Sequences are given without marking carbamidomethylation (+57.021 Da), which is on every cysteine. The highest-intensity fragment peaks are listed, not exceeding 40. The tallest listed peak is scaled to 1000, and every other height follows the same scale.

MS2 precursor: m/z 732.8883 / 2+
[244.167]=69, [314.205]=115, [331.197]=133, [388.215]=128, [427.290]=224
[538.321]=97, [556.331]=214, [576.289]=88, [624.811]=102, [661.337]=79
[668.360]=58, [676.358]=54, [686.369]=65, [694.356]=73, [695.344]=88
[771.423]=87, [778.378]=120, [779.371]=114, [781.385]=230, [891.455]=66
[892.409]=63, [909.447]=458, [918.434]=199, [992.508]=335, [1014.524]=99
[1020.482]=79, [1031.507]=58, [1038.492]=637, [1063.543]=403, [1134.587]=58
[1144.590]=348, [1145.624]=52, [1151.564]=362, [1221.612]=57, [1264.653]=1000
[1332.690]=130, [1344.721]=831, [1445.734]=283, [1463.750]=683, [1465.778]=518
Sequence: ISILESGAFDGLSR
Estimated confidence: 90%
Not ruled out: none
Modified residues: none; Chemical formula: C64H105N17O22; Theoretical neutral mass: 1463.7620 Da; Intensity explained: 40%; Backbone bonds with an ion: 6 of 13; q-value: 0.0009; Organism: Mus musculus; Order not fixed by the main ion series: S6-A8, F9-R14
Marked peaks: 694.356 (y6); 909.447 (y9); 1038.492 (y10); 1151.564 (y11); 576.289 (y11 2+); 1264.653 (y12); 676.358 (y13 2+); 314.205 (b3); 427.290 (b4); 556.331 (b5); 771.423 (b8); 892.409 (y9-NH3); 1020.482 (y10-H2O); 538.321 (b5-H2O)

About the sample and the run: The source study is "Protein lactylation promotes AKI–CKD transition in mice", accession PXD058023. Species sampled: Mus musculus. Recorded for this sample: material: kidney. The sample was digested using trypsin. Data were collected on timsTOF Pro. The software merged each recognised isotope cluster into one peak at charge 1.